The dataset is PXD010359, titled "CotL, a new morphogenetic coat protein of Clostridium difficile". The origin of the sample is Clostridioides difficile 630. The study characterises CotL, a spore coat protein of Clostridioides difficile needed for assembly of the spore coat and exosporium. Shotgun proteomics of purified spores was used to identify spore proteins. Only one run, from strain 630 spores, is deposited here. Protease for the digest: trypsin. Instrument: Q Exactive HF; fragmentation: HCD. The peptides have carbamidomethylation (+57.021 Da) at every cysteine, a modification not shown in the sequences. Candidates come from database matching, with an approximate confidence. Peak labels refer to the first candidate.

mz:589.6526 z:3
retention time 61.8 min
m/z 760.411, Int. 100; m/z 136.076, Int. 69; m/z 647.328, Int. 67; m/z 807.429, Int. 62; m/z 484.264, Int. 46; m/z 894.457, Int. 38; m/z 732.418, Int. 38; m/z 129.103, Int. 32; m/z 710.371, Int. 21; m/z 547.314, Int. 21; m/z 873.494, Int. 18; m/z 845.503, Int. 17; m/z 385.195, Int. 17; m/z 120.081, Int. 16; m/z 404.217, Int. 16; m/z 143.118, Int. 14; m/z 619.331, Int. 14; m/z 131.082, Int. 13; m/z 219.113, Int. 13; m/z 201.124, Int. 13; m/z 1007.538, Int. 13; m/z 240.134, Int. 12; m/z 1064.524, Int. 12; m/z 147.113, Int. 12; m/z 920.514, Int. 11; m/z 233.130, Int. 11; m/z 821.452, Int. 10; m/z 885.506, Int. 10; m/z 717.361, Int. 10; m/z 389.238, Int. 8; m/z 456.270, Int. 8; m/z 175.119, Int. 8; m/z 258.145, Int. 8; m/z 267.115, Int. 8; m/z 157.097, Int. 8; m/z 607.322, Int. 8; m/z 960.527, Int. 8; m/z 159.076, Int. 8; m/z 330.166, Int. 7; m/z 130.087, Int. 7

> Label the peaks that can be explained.
129.103 → y1-H2O
130.087 → y1-NH3
131.082 → internal GT-CO
136.076 → immonium Y
147.113 → y1
159.076 → internal GT
201.124 → internal IS
258.145 → y2-H2O
385.195 → b3
389.238 → y3
404.217 → y7²⁺
456.270 → a4
484.264 → b4
547.314 → y5
619.331 → a5
647.328 → b5
710.371 → y6
732.418 → a6
760.411 → b6
807.429 → y7
845.503 → a7
873.494 → b7
894.457 → y8
960.527 → b8
1007.538 → y9

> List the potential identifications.
RNNVYLISPYGTLEK
Conf.: firm, 99%

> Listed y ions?
y1, y3, y5, y6, y7, y8 and y9.

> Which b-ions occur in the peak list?
b3, b4, b5, b6, b7 and b8.

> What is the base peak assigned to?
m/z 760.411 is identified as b6, representing the first 6 residues (RNNVYL), charge 1+.